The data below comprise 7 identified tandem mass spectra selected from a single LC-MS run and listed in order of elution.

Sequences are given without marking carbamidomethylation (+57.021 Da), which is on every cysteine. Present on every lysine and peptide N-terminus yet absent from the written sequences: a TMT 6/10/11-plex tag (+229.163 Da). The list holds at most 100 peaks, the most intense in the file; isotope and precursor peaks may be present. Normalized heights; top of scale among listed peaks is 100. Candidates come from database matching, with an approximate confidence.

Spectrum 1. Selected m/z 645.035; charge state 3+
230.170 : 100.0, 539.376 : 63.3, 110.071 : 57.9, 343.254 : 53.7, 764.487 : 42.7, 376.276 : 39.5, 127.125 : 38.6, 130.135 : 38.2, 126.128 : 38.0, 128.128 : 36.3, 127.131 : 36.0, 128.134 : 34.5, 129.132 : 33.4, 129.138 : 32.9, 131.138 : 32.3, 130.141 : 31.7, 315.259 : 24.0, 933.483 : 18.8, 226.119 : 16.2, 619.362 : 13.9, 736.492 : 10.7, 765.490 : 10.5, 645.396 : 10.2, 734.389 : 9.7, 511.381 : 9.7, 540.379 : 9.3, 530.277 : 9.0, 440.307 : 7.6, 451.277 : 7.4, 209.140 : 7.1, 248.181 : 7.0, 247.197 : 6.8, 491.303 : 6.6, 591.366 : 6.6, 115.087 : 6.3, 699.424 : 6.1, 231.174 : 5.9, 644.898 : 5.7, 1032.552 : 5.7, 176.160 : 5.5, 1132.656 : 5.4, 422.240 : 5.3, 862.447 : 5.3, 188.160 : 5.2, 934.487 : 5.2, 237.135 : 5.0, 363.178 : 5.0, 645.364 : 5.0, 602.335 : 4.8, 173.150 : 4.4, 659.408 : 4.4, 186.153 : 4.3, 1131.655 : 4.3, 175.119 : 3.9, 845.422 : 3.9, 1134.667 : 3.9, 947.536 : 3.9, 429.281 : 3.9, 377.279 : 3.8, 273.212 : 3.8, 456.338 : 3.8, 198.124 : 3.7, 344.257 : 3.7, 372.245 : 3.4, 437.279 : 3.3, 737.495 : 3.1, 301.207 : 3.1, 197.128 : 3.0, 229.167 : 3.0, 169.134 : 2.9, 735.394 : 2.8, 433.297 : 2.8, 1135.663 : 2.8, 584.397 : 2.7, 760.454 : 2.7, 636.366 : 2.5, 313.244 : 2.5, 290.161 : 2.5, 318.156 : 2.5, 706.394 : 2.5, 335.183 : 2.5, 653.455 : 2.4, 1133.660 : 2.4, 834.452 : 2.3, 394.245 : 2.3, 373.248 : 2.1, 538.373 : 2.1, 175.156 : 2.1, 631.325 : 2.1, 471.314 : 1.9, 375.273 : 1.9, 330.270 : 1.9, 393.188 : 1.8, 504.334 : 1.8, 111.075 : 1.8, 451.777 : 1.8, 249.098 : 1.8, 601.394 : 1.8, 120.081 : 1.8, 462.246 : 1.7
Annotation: y1 at 376.276, y2 at 491.303, y3 at 619.362, y4 at 734.389, y5 at 862.447, y6 at 933.483, y7 at 1032.552, b1 at 343.254, b2 at 440.307, b3 at 539.376, b5 at 764.487, b6^2 at 451.277, y3-NH3 at 602.335, y5-NH3 at 845.422, a1 at 315.259, a3 at 511.381, a5 at 736.492, int PV-CO at 169.134, int PV at 197.128, int PQ-CO at 198.124, int HV-CO at 209.140, int PQ at 226.119, int HV at 237.135, int PQH at 363.178, int PVPQ at 422.240, int VPQH at 462.246, imm. H at 110.071, tag ion at 230.170, tag reporter at 126.128, tag reporter at 127.125, tag reporter at 127.131, tag reporter at 128.128, tag reporter at 128.134, tag reporter at 129.132, tag reporter at 129.138, tag reporter at 130.135, tag reporter at 130.141, tag reporter at 131.138, imm. H isotope at 111.075, tag ion isotope at 231.174, b1 isotope at 344.257, y1 isotope at 377.279, b6^2 isotope at 451.777, b3 isotope at 540.379, y4 isotope at 735.394, a5 isotope at 737.495, b5 isotope at 765.490, y6 isotope at 934.487
Likeliest peptide: IPVPQHVAQDQDK
Certainty: very strong
PTMs: only the fixed ones | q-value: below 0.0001
Likely interfering peptide: LLQDSQK (2+, m/z 645.39): b2 at 456.338, y2 at 504.334, b3 at 584.397, y3 at 591.366, b4 at 699.424, y4 at 706.394, y5 at 834.452, y6 at 947.536

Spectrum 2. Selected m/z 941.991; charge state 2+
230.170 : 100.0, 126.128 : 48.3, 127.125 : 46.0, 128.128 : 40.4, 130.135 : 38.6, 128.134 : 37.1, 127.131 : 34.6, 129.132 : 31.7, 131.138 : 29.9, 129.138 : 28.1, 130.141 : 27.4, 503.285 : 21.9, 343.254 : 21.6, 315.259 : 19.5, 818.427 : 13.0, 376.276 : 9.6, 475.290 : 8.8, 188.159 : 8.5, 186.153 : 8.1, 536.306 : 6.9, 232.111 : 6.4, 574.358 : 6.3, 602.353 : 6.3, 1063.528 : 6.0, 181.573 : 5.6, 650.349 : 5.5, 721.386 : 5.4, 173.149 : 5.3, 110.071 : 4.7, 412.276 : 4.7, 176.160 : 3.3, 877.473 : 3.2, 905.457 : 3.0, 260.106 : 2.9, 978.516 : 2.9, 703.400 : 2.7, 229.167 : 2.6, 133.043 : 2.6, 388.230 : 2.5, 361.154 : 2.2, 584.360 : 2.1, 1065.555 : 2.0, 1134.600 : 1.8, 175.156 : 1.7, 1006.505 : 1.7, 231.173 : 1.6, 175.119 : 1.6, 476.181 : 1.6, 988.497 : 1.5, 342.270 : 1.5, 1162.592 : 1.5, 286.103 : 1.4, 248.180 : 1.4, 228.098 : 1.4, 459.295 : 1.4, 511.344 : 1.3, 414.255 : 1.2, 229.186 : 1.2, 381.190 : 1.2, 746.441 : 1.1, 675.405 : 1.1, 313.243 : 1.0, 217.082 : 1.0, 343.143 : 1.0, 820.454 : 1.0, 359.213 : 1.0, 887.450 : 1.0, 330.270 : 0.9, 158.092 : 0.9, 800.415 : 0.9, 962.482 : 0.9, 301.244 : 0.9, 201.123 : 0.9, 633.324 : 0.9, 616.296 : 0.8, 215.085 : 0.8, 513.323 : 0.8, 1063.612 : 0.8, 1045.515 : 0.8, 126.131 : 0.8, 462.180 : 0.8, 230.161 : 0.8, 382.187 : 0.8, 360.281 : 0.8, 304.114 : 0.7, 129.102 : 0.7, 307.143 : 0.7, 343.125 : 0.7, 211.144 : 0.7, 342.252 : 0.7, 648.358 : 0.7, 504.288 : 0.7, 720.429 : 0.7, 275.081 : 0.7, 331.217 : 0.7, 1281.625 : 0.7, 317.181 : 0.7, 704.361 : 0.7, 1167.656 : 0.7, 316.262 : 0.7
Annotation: y1 at 376.276, y2 at 536.306, y3 at 650.349, y4 at 721.386, y5 at 820.454, y6 at 877.473, y7 at 978.516, y8 at 1065.555, y10 at 1281.625, b1 at 343.254, b2 at 503.285, b3 at 602.353, b4 at 703.400, b5 at 818.427, b6 at 905.457, b7 at 1006.505, b8 at 1063.528, b9 at 1162.592, y3-NH3 at 633.324, y4-NH3 at 704.361, b5-H2O at 800.415, b6-H2O at 887.450, b7-H2O at 988.497, b8-H2O at 1045.515, a1 at 315.259, a2 at 475.290, a3 at 574.358, a4 at 675.405, a9 at 1134.600, int VT at 201.123, int TD at 217.082, int CV-CO at 232.111, int CV at 260.106, int NC at 275.081, int TDS-H2O at 286.103, int TDS at 304.114, int CVT-H2O at 343.143, int CVT at 361.154, int CVTD at 476.181, imm. C(cam) at 133.043, tag ion at 230.170, tag reporter at 126.128, tag reporter at 126.131, tag reporter at 127.125, tag reporter at 127.131, tag reporter at 128.128, tag reporter at 128.134, tag reporter at 129.132, tag reporter at 129.138, tag reporter at 130.135, tag reporter at 130.141, tag reporter at 131.138, tag ion isotope at 231.173, a1 isotope at 316.262, b2 isotope at 504.288
Likeliest peptide: ICVTDSTGVANCK
Certainty: very strong
PTMs: only the fixed ones | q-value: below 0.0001

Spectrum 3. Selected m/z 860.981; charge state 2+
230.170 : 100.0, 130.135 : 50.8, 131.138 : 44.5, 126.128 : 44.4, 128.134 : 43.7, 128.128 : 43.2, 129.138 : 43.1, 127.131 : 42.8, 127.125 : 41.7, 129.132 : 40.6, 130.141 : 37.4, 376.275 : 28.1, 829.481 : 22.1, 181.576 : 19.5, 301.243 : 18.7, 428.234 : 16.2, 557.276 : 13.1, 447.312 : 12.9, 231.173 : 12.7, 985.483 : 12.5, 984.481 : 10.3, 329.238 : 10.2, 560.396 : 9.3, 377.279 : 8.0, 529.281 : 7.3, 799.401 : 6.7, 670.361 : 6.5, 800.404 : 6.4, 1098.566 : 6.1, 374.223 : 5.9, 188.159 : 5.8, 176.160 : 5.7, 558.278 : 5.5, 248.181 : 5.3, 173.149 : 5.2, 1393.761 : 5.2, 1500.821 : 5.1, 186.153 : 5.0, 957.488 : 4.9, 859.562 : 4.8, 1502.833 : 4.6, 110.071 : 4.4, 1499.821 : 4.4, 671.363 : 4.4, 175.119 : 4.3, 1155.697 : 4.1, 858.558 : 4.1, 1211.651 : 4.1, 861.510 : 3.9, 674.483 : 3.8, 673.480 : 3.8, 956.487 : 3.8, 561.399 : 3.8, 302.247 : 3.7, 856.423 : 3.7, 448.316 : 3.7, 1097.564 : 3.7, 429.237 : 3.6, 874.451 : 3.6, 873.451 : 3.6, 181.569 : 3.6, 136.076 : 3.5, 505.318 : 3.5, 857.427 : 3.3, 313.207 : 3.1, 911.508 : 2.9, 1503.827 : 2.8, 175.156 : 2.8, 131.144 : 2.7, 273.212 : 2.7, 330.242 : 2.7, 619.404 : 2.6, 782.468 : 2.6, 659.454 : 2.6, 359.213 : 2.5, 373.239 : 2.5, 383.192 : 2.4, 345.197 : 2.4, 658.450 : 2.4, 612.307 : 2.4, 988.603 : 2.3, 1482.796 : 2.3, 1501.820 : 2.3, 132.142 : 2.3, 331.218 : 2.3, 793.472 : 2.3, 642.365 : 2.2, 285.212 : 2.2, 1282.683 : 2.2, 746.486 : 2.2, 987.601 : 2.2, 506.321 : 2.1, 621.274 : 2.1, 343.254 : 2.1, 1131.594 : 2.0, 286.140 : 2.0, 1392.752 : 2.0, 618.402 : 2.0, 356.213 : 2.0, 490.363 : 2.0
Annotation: y1 at 376.275, y2 at 447.312, y3 at 560.396, y4 at 673.480, y6 at 858.558, y7 at 987.601, b3 at 621.274, b2-CH4SO at 428.234, b3-CH4SO at 557.276, b4-CH4SO at 670.361, b5-CH4SO at 799.401, b6-CH4SO at 856.423, b7-CH4SO at 984.481, b8-CH4SO at 1097.564, tag ion at 230.170, tag reporter at 126.128, tag reporter at 127.125, tag reporter at 127.131, tag reporter at 128.128, tag reporter at 128.134, tag reporter at 129.132, tag reporter at 129.138, tag reporter at 130.135, tag reporter at 130.141, tag reporter at 131.138, tag reporter at 131.144, tag reporter isotope at 132.142, tag ion isotope at 231.173, y1 isotope at 377.279, b2-CH4SO isotope at 429.237, y2 isotope at 448.316, b3-CH4SO isotope at 558.278, y3 isotope at 561.399, b4-CH4SO isotope at 671.363, b5-CH4SO isotope at 800.404, b6-CH4SO isotope at 857.427, b7-CH4SO isotope at 985.483, y7 isotope at 988.603
Likeliest peptide: M[Oxidation]DELEGQLLAK
Certainty: strong
PTMs: oxidation on M1 | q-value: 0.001

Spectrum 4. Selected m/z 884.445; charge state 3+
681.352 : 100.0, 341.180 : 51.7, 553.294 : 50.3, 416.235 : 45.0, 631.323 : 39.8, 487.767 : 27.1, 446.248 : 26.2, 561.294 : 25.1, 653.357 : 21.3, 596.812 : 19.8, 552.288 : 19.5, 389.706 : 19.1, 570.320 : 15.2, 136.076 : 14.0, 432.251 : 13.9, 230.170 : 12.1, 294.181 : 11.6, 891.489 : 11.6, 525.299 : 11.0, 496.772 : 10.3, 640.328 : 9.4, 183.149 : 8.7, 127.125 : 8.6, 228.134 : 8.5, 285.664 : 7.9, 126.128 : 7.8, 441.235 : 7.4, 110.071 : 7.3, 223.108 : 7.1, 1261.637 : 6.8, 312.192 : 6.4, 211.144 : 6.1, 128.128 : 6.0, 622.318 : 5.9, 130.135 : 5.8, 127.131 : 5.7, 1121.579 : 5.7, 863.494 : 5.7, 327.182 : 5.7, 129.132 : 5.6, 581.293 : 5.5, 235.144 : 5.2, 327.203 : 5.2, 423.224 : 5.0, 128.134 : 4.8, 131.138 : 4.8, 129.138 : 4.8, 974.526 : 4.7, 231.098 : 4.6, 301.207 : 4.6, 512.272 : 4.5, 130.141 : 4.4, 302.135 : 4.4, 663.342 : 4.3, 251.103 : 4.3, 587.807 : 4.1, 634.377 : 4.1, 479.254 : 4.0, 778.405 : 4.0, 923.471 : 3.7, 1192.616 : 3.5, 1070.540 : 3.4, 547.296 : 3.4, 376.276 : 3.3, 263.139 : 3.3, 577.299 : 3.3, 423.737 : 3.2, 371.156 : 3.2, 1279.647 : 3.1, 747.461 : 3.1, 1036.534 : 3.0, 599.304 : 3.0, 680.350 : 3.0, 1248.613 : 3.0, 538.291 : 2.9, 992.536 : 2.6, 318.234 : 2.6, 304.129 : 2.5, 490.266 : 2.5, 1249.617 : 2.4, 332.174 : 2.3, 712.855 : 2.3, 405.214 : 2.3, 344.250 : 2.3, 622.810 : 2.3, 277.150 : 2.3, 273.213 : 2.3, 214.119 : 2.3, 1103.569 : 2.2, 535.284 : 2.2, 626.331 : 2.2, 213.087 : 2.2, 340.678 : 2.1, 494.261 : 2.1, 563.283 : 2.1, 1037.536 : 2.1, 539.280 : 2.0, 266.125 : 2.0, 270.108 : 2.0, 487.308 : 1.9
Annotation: y1 at 376.276, y6 at 923.471, y7 at 1070.540, b3 at 487.308, b4 at 634.377, b5 at 747.461, b7 at 1036.534, b9 at 1248.613, imm. H at 110.071, tag ion at 230.170, tag reporter at 126.128, tag reporter at 127.125, tag reporter at 127.131, tag reporter at 128.128, tag reporter at 128.134, tag reporter at 129.132, tag reporter at 129.138, tag reporter at 130.135, tag reporter at 130.141, tag reporter at 131.138, b7 isotope at 1037.536, b9 isotope at 1249.617
Likeliest peptide: VTGFLCEPDPVHFSEAMEK
Certainty: strong
PTMs: only the fixed ones | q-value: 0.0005

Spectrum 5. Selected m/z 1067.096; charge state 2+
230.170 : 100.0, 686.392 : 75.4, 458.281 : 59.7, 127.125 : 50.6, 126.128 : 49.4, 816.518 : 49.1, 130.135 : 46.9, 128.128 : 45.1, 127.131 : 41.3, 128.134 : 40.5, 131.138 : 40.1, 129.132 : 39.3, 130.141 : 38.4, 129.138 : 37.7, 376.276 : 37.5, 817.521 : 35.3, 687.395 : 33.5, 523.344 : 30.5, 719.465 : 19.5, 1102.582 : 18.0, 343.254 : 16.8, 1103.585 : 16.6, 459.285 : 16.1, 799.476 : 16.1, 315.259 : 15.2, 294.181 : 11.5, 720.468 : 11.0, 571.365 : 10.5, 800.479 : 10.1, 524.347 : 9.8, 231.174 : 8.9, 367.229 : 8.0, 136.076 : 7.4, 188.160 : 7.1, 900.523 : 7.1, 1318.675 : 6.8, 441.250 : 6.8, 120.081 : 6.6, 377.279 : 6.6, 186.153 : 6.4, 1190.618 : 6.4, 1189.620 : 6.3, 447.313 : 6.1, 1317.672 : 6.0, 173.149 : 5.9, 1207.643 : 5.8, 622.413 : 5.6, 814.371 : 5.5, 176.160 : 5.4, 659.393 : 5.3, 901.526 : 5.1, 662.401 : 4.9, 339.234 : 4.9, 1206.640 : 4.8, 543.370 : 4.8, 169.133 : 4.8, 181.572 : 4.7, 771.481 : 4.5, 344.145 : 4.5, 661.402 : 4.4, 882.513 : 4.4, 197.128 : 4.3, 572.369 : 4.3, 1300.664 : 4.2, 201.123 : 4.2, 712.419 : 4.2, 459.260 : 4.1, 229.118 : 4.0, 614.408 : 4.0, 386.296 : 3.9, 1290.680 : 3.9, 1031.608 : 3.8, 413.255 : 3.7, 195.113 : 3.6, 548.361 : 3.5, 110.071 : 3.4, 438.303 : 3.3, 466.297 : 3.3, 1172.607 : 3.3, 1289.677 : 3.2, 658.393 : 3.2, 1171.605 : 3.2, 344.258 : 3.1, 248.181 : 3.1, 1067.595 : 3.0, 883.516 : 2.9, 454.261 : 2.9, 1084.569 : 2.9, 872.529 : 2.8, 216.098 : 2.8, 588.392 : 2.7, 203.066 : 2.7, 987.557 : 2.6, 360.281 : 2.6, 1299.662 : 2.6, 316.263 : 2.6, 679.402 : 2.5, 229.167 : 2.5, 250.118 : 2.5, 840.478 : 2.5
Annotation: y1 at 376.276, y2 at 523.344, y3 at 622.413, y4 at 719.465, y5 at 816.518, y7 at 1031.608, b1 at 343.254, b2 at 458.281, b3 at 571.365, b4 at 686.392, b5 at 799.476, b6 at 900.523, b7 at 987.557, b8 at 1102.582, b9 at 1189.620, b10 at 1317.672, b6-H2O at 882.513, b8-H2O at 1084.569, b9-H2O at 1171.605, b10-H2O at 1299.662, a1 at 315.259, a3 at 543.370, a4 at 658.393, a5 at 771.481, a6 at 872.529, a10 at 1289.677, int PV-CO at 169.133, int PP at 195.113, int PV at 197.128, int DL-CO at 201.123, int SD at 203.066, int SQ at 216.098, int DL at 229.118, int PPV at 294.181, int DLD at 344.145, int PPVF at 441.250, imm. F at 120.081, tag ion at 230.170, tag reporter at 126.128, tag reporter at 127.125, tag reporter at 127.131, tag reporter at 128.128, tag reporter at 128.134, tag reporter at 129.132, tag reporter at 129.138, tag reporter at 130.135, tag reporter at 130.141, tag reporter at 131.138, tag ion isotope at 231.174, a1 isotope at 316.263, b1 isotope at 344.258, y1 isotope at 377.279, b2 isotope at 459.285, y2 isotope at 524.347, b3 isotope at 572.369, b4 isotope at 687.395, y4 isotope at 720.468, b5 isotope at 800.479, y5 isotope at 817.521, b6-H2O isotope at 883.516, b6 isotope at 901.526, b8 isotope at 1103.585, b9-H2O isotope at 1172.607, b9 isotope at 1190.618, a10 isotope at 1290.680, b10 isotope at 1318.675
Likeliest peptide: LDLDLTSDSQPPVFK
Certainty: very strong
PTMs: only the fixed ones | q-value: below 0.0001

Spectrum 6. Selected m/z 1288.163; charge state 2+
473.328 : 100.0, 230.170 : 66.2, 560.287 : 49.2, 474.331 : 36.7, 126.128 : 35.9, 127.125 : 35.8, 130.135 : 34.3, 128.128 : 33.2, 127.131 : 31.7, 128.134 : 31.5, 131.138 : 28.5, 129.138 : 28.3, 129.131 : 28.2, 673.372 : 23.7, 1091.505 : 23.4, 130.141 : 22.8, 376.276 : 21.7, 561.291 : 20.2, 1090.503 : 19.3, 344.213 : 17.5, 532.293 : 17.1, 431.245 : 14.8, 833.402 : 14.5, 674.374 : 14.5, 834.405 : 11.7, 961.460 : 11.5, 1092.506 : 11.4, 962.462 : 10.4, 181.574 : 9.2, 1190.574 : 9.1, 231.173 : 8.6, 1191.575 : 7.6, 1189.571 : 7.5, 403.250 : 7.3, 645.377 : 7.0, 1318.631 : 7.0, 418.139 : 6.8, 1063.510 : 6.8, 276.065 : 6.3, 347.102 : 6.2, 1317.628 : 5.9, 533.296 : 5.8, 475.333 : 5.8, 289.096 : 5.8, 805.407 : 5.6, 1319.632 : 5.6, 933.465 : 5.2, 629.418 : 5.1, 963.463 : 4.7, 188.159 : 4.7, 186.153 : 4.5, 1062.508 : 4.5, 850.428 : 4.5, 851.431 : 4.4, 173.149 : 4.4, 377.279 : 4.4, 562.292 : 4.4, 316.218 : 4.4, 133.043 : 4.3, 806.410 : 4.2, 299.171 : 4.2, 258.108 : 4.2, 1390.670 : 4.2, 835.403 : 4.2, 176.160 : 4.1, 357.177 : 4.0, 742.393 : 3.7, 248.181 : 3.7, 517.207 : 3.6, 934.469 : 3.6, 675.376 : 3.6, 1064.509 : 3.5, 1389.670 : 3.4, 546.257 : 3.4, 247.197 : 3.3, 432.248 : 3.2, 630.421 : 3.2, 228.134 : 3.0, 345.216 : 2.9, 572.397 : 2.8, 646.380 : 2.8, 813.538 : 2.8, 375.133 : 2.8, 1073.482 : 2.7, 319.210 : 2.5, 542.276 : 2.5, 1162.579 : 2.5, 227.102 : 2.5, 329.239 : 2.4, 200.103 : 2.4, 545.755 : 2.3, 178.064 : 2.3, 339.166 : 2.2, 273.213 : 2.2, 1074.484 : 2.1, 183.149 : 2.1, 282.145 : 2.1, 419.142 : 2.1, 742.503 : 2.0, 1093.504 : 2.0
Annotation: y1 at 376.276, y2 at 473.328, y3 at 572.397, y4 at 629.418, y5 at 742.503, y6 at 813.538, b1 at 344.213, b2 at 431.245, b3 at 560.287, b4 at 673.372, b5 at 833.402, b6 at 961.460, b7 at 1090.503, b8 at 1189.571, b9 at 1317.628, b3-H2O at 542.276, b7-NH3 at 1073.482, a1 at 316.218, a2 at 403.250, a3 at 532.293, a4 at 645.377, a5 at 805.407, a6 at 933.465, a7 at 1062.508, int QA at 200.103, int VQ at 228.134, int QE at 258.108, int CD at 276.065, int CQ at 289.096, int VQA at 299.171, int QEV-H2O at 339.166, int CDA at 347.102, int QEV at 357.177, int VCD at 375.133, int CQE at 418.139, int CQEV at 517.207, imm. C(cam) at 133.043, tag ion at 230.170, tag reporter at 126.128, tag reporter at 127.125, tag reporter at 127.131, tag reporter at 128.128, tag reporter at 128.134, tag reporter at 129.131, tag reporter at 129.138, tag reporter at 130.135, tag reporter at 130.141, tag reporter at 131.138, tag ion isotope at 231.173, b1 isotope at 345.216, y1 isotope at 377.279, int CQE isotope at 419.142, b2 isotope at 432.248, y2 isotope at 474.331, y2 2nd isotope at 475.333, a3 isotope at 533.296, b3 isotope at 561.291, b3 2nd isotope at 562.292, y4 isotope at 630.421, a4 isotope at 646.380, b4 isotope at 674.374, b4 2nd isotope at 675.376, a5 isotope at 806.410, b5 isotope at 834.405, b5 2nd isotope at 835.403, a6 isotope at 934.469, b6 isotope at 962.462, b6 2nd isotope at 963.463, b7-NH3 isotope at 1074.484, b7 isotope at 1091.505, b7 2nd isotope at 1092.506, b7 3rd isotope at 1093.504, b8 isotope at 1190.574, b8 2nd isotope at 1191.575, b9 isotope at 1318.631, b9 2nd isotope at 1319.632
Likeliest peptide: NSEICQEVQAVCDALGVPK
Certainty: very strong
PTMs: only the fixed ones | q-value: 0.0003

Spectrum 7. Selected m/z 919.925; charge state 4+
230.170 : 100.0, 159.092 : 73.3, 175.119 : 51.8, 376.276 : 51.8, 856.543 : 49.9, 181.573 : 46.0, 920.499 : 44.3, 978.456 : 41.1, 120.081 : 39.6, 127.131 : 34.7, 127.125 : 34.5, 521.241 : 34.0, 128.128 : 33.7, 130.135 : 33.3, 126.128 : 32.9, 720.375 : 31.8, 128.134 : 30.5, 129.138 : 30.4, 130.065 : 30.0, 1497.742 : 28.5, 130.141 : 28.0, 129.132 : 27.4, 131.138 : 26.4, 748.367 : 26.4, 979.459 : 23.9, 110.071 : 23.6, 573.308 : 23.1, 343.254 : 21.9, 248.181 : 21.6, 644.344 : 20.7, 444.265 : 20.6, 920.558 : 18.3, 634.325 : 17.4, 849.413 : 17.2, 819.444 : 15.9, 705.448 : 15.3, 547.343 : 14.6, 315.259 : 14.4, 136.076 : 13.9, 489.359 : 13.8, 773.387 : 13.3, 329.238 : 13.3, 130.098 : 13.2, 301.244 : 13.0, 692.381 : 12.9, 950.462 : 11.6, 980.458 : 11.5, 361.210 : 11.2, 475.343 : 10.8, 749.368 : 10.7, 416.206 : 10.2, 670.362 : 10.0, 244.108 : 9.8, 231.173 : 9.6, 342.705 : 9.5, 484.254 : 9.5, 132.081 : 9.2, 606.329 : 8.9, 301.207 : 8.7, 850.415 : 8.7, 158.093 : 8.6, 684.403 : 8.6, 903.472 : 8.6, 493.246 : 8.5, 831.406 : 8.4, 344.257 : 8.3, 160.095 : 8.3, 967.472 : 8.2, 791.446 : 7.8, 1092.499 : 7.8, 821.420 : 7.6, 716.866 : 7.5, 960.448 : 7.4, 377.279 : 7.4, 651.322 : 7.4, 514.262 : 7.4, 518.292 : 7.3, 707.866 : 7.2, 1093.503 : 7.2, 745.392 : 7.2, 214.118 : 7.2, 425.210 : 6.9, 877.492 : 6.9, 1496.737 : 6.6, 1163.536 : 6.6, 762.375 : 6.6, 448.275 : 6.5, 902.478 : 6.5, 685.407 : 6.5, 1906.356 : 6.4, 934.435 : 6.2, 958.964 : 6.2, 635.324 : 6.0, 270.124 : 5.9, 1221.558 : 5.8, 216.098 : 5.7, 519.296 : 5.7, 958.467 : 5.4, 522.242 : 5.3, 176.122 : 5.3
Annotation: y1 at 175.119, y7 at 950.462, b1 at 361.210, b2 at 521.241, b3 at 634.325, b4 at 748.367, b5 at 849.413, b6 at 978.456, b8 at 1221.558, y1-NH3 at 158.093, y4-H2O at 514.262, y5-H2O at 670.362, y9-NH3 at 1163.536, y11-NH3^2 at 716.866, y16-NH3^2 at 967.472, b5-H2O at 831.406, b6-H2O at 960.448, a2 at 493.246, a3 at 606.329, a4 at 720.375, a5 at 821.420, imm. F at 120.081, imm. W at 159.092, tag ion at 230.170, tag reporter at 126.128, tag reporter at 127.125, tag reporter at 127.131, tag reporter at 128.128, tag reporter at 128.134, tag reporter at 129.132, tag reporter at 129.138, tag reporter at 130.135, tag reporter at 130.141, tag reporter at 131.138, imm. W isotope at 160.095, y1 isotope at 176.122, tag ion isotope at 231.173, b2 isotope at 522.242, b3 isotope at 635.324, b4 isotope at 749.368, b5 isotope at 850.415, b6 isotope at 979.459, b6 2nd isotope at 980.458
Likeliest peptide: MCINTEWGAFGDDGSLEDIRTEFDRELDR
Certainty: strong
PTMs: only the fixed ones | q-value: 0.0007

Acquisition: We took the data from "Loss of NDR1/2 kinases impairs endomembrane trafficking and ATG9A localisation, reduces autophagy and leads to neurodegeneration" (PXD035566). The sample material stems from Mus musculus. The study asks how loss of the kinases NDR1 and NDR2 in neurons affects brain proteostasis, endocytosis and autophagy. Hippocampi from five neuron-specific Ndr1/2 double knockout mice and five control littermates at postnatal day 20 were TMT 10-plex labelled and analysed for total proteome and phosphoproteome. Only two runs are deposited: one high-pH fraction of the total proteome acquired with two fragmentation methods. Conditions of this sample: strain: C57BL/6J background; material: hippocampus; time: postnatal day 20; extract: total proteome (phospho-enrichment flow-through), high-pH reversed-phase fraction; tmt mix: 5 control and 5 Ndr1/2 double knockout hippocampi; fraction: high-pH fraction 4. Proteins were digested with trypsin. Mass spectrometer: Orbitrap Eclipse. Fragmentation method: HCD.